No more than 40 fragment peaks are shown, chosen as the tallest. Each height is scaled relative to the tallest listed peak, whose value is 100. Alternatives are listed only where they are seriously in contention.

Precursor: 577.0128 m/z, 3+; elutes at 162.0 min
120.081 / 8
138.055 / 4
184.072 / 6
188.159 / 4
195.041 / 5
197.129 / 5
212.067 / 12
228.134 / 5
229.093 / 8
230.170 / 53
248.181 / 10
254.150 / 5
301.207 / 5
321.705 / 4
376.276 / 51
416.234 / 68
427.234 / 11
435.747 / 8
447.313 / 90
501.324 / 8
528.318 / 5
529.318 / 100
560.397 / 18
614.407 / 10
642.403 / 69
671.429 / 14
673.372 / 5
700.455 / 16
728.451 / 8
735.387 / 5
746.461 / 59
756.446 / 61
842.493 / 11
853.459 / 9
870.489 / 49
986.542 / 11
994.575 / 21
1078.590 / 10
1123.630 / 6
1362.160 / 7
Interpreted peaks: y(1) +K(tmt) (376.276), y(2) +A (447.313), y(3) +I (560.397), y(5) +GT(fo) (746.461), b(1) +(tmt)-A (301.207), b(2) +D (416.234), b(3) +L (529.318), b(4) +I (642.403), b(5) +N (756.446), b(6) +N (870.489), y(4)-H2O (671.429), y(5)-H2O (728.451), b(6)-NH3 (853.459), a(3) (501.324), a(4) (614.407), a(6) (842.493), int(IN) (228.134), int(NN) (229.093), cleaved tag (230.170)
Leading candidate: (tmt)-ADLINNLGT(fo)IAK(tmt) (confidence 90%)
Modified residues: a TMT 6/10/11-plex tag on the N-terminus, formylation on T9 and a TMT 6/10/11-plex tag on K12
Formula: C71[13C]8H135N17[15N]2O23
Theoretical neutral mass: 1728.0187 Da
Precursor mass error: -1.2 ppm
Matched intensity: 81%
Backbone bonds with an ion: 10 of 11
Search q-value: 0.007
Measured neutral mass: 1728.017 Da
Order not shown by the fragments: G8-T9

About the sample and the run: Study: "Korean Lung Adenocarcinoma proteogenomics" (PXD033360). The biological material was derived from Homo sapiens. Sample conditions: material: lung tissue; clinical group: never-smoker lung adenocarcinoma without EGFR or ALK alteration; extract: tryptic peptides, high-pH reversed-phase fraction, global proteome; fraction: 20. The proteins had been digested by trypsin. Recorded with HCD fragmentation (instrument: Q Exactive).